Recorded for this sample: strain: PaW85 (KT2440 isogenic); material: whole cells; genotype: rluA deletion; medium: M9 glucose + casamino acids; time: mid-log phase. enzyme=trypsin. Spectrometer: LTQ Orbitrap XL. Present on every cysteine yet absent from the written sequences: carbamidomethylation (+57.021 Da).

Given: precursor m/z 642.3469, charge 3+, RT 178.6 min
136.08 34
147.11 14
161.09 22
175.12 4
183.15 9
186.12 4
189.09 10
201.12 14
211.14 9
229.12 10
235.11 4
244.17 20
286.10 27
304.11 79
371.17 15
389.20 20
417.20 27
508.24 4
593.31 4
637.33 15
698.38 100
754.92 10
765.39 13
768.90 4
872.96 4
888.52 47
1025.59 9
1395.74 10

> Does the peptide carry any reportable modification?
Negative.

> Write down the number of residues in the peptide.
17 residues long.

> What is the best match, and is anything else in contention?
TSDLIPLCHPLMLTSVK
Estimated probability: 0.99
Next best: none in contention

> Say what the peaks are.
y1 (147.11), y8 (888.52), y10²⁺ (593.31), y12 (1395.74), y12²⁺ (698.38), y13²⁺ (754.92), b2 (189.09), b3 (304.11), b4 (417.20), b3-H2O (286.10), a2 (161.09), a4 (389.20), internal IP-CO (183.15), internal DL-CO (201.12), internal IP (211.14), internal DL (229.12), internal PLC (371.17), internal PLCH (508.24)

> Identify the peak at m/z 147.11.
That's y1 at m/z 147.11, in other words the last residue (K), charge 1+.

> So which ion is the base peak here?
You are looking at y12²⁺ at m/z 698.38, which corresponds to the last 12 residues (PLCHPLMLTSVK), charge 2+.

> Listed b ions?
b2, b3 and b4.